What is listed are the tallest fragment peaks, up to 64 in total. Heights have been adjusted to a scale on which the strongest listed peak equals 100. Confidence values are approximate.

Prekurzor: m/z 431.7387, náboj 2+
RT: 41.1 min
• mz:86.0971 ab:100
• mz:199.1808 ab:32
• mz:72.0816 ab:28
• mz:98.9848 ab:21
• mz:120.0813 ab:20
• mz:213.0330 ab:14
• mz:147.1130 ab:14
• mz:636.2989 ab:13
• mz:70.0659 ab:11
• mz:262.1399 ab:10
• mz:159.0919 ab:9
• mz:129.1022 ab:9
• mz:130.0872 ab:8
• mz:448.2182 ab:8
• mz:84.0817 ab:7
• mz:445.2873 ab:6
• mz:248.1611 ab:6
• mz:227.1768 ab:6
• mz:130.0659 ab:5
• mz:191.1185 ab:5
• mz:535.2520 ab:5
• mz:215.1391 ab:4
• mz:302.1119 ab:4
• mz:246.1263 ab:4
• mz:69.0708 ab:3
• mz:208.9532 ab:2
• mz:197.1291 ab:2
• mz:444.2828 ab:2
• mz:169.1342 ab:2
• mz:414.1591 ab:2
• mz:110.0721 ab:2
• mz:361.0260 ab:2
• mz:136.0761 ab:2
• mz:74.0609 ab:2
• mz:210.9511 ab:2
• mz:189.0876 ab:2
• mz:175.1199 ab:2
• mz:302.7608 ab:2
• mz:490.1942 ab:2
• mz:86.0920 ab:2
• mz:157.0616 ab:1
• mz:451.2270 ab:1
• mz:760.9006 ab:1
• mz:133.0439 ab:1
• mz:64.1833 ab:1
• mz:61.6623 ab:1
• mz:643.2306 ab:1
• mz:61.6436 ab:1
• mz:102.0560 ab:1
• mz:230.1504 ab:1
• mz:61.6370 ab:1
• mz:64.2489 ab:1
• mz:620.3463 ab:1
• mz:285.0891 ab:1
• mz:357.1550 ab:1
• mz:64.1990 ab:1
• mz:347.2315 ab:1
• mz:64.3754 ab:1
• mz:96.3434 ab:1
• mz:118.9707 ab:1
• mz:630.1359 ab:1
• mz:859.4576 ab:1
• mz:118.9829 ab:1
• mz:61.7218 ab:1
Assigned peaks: 147.1130 y1, 262.1399 y2, 448.2182 y3, 535.2520 y4, 636.2989 y5, 227.1768 b2, 129.1022 y1-H2O, 130.0872 y1-NH3, 199.1808 a2, 189.0876 int TS, 197.1291 int IT-H2O, 215.1391 int IT, 302.1119 int WD, 490.1942 int TSWD, 74.0609 Imm-T, 84.0817 Imm-K-NH3, 86.0971 Imm-L/I, 159.0919 Imm-W
Ranking:
- IITSWDK | 0.99
Mods: none
Formula: C40H63N9O12
Theoretical neutral mass: 861.4596 Da
Mass error: +3.7 ppm
Matched intensity: 57%
Bond coverage: 5 of 6
Residues the ladder does not order: none

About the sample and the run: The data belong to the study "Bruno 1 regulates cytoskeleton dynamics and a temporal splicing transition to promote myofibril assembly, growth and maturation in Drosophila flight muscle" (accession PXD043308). Taxon: Drosophila melanogaster. Conditions of this sample: material: flight muscle. Digestion was done with trypsin. Instrument: Q Exactive HF; fragmentation: HCD.